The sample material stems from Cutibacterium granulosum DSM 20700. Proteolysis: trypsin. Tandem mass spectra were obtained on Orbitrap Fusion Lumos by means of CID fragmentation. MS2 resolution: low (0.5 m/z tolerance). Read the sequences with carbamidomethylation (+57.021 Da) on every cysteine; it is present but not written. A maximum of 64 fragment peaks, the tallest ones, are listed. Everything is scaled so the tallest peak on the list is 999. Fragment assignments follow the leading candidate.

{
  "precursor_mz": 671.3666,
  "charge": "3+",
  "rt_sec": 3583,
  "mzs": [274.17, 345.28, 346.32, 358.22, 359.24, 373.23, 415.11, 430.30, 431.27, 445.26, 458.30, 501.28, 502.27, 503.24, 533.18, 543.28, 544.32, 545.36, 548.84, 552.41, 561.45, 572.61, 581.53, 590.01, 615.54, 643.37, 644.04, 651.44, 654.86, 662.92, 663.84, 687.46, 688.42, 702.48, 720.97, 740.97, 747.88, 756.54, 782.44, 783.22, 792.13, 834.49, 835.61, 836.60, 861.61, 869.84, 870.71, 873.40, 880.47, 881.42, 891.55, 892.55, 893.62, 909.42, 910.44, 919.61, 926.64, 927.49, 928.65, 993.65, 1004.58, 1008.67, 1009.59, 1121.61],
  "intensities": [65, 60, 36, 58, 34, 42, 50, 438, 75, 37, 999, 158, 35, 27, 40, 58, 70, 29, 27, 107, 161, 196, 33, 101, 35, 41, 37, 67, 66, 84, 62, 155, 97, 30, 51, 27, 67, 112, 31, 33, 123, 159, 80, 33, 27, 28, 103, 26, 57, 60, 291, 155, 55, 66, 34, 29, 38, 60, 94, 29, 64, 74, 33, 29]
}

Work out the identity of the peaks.
y2+ = 274.17 | y3+ = 373.23 | y4+ = 430.30 | y5+ = 501.28 | y6+ = 572.61 | y7+ = 687.46 | y8+ = 834.49 | y9+ = 891.55 | y10+ = 1004.58 | b4+ = 358.22 | b9+ = 909.42 | b10+ = 1008.67 | b11+ = 1121.61 | b11++ = 561.45 | b12++ = 590.01 | b14++ = 720.97 | b15++ = 756.54 | b16++ = 792.13 | b19++ = 919.61 | y4+ isotope = 431.27 | y5+ isotope = 502.27 | y8+ isotope = 835.61 | b9+ isotope = 910.44 | b10+ isotope = 1009.59

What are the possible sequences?
1) KAGTPDEPLVLGFDAAGVVR (0.99)

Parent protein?
Zinc-type alcohol dehydrogenase-like protein (L860_08735, A0A9X5LTD4), residues 55 to 74.